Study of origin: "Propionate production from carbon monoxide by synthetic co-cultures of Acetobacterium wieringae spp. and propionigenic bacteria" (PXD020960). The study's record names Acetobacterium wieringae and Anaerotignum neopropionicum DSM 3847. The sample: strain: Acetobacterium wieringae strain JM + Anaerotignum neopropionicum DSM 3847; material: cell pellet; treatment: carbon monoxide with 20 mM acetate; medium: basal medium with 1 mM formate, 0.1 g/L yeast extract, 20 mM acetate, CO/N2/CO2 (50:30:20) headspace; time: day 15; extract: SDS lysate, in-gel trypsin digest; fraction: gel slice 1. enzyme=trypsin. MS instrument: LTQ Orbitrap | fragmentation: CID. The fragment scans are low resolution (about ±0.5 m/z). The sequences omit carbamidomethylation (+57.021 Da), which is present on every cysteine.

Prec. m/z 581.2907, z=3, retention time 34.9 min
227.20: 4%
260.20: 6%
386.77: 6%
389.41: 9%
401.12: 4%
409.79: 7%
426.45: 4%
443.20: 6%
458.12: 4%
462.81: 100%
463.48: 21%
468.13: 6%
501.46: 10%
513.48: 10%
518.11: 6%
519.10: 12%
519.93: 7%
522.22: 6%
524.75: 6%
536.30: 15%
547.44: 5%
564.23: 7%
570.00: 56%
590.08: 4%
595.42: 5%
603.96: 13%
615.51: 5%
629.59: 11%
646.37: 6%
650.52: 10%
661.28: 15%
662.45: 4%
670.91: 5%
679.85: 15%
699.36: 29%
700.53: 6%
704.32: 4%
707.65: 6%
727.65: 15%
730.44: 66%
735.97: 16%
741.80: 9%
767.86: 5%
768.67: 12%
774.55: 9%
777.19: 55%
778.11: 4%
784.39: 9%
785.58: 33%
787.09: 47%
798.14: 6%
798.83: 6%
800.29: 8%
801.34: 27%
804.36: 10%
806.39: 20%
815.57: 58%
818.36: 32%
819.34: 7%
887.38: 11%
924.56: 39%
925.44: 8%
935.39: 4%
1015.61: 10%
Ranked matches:
* TAVGNFNNPQYFELK 0.99
PTMs: none | Chemical formula: C80H116N20O24 | Calculated monoisotopic mass: 1740.8471 Da | Source protein: Copper amine oxidase-like N-terminal domain-containing protein (CLNEO_01590, A0A136WHZ4) | Protein positions: 239-253 | Neutral mass: 1740.850 Da
Ions assigned: 462.81 (y7++) | 924.56 (y7+) | 785.58 (y13++) | 818.36 (b8+) | 699.36 (y5+) | 735.97 (y12++) | 536.30 (y4+) | 603.96 (b11++) | 513.48 (b10-H2O++) | 650.52 (y10++) | 741.80 (b13++) | 389.41 (y3+) | 800.29 (b8-H2O+) | 925.44 (y7+ 13C) | 409.79 (b8++) | 819.34 (b8+ 13C) | 443.20 (b5+) | 700.53 (y5+ 13C) | 522.22 (b10++) | 260.20 (y2+) | 704.32 (b7+)